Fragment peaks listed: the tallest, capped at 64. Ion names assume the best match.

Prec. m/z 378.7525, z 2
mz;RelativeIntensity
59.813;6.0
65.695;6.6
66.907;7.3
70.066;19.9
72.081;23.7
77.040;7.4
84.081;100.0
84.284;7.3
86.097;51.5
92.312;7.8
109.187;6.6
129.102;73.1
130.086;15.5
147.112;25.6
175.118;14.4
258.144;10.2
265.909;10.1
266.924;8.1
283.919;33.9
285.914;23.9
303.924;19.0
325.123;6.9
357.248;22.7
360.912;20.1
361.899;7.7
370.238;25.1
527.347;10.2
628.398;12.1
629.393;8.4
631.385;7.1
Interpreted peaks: 147.112 y1 +K; 357.248 y3 +PL; 527.347 y5 +GL; 628.398 y6 +T; 129.102 y1-H2O; 130.086 y1-NH3; 370.238 prec-NH3^2; 70.066 immonium P; 84.081 immonium K-NH3; 86.097 immonium L/I
Candidate peptides: {"KTGLPLK": "50%", "KTGIPLK": "50%"}
Leucine and isoleucine cannot be told apart here.

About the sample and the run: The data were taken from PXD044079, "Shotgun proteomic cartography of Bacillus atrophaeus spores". The sample under study is from Bacillus atrophaeus ATCC 9372. Sample details: strain: ATCC 9372; material: spores; extract: SDS-PAGE single band, trypsin digest. Proteins were subjected to digestion with trypsin. Spectra from Q Exactive HF.